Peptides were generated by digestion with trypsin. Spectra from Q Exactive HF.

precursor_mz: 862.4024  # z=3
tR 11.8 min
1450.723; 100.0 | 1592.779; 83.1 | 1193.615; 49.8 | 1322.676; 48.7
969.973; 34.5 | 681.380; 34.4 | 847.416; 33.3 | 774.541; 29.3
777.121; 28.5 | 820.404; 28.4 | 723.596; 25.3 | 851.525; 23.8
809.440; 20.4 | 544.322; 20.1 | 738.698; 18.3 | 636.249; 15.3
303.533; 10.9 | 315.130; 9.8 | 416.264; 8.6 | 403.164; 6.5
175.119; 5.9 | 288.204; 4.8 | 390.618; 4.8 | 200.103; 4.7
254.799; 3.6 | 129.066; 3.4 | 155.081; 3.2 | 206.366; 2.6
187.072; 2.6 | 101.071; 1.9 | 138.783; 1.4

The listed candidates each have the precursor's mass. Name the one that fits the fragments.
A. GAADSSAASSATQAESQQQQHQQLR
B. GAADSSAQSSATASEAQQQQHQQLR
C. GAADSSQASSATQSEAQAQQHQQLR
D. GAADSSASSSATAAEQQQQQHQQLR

D

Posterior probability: 99%
Peak labels: 175.119 -> y1, 288.204 -> y2, 416.264 -> y3, 544.322 -> y4, 681.380 -> y5, 809.440 -> y6, 1193.615 -> y9, 1450.723 -> y11, 1592.779 -> y13, 847.416 -> y14^2, 969.973 -> y17^2, 129.066 -> b2, 200.103 -> b3, 315.130 -> b4, 101.071 -> a2, 187.072 -> internal-AD